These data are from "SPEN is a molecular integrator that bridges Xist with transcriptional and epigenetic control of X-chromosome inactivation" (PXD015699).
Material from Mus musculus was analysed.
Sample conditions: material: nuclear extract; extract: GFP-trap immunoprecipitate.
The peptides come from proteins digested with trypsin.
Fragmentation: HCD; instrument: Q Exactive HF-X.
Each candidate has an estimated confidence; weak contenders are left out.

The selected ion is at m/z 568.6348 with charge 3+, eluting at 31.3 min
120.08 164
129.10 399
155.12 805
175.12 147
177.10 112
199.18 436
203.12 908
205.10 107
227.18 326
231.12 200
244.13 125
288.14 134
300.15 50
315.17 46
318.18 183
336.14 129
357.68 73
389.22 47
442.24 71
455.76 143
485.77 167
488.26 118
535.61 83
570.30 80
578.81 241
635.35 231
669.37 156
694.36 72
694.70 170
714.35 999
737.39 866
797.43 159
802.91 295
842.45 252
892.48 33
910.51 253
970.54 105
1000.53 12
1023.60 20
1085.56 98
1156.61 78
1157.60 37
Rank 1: VMGFLADKKPEQGQR (0.99)
PTMs: none | Share of listed intensity explained: 65% | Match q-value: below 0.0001 | Protein match: Cleavage and polyadenylation specificity factor subunit 3 (Cpsf3, Q9QXK7) | Location: 466-480 | Organism: Mus musculus | Measured neutral mass: 1702.883 Da | Order taken from the database: P10-E11, Q12-Q14
Fragment assignments: 120.08 is F immonium, 175.12 is y1+, 177.10 is int GF-CO, 203.12 is a2+, 205.10 is int GF, 231.12 is b2+, 244.13 is int DK, 288.14 is b3+, 300.15 is int LAD, 315.17 is int ADK, 318.18 is int GFL, 336.14 is int MGF, 357.68 is y6++, 389.22 is int GFLA, 485.77 is y8++, 488.26 is y4+, 535.61 is y14+++, 578.81 is y10++, 635.35 is y11++, 714.35 is y6+, 737.39 is y13++, 802.91 is y14++, 842.45 is y7+, 970.54 is y8+, 1085.56 is y9+, 1156.61 is y10+